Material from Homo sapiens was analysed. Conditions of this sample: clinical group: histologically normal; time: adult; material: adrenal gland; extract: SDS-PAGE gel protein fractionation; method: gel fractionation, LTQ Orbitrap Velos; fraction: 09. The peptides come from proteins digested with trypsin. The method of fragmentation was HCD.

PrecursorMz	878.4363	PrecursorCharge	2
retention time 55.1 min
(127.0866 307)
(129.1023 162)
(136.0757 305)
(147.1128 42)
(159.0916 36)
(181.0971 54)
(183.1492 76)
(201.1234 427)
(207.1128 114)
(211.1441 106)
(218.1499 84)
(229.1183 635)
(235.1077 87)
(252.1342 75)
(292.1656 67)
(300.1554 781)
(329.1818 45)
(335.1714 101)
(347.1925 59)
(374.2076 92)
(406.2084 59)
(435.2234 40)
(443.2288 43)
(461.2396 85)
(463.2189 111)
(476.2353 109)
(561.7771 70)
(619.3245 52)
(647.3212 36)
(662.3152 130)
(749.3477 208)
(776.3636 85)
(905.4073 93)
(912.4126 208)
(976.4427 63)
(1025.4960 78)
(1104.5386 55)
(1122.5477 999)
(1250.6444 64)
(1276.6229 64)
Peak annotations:
147.1128 y1+
218.1499 y2+
347.1925 y3+
476.2353 y4+
662.3152 y5+
749.3477 y6+
912.4126 y7+
1025.4960 y8+
1122.5477 y9+
561.7771 y9++
647.3212 y10++
229.1183 b2+
300.1554 b3+
463.2189 b4+
129.1023 y1-H2O+
329.1818 y3-H2O+
1104.5386 y9-H2O+
1276.6229 y10-NH3+
201.1234 a2+
435.2234 a4+
183.1492 PL-CO internal
207.1128 AY-CO internal
211.1441 PL internal
235.1077 AY internal
335.1714 YK(carb) internal
374.2076 PLY internal
406.2084 AYK(carb) internal
461.2396 PLYS internal
776.3636 PLYSWE internal
136.0757 Imm-Y
159.0916 Imm-W
Sequence: DLAYK(carb)PLYSWEEAK
ID confidence: confident
Modifications: carbamylation on K5 | Calculated monoisotopic mass: 1754.8516 Da | Error: +3.7 ppm | Backbone bonds with an ion: 12 of 13 | Observed mass: 1754.858 Da | Stretches of unproven order: D1-L2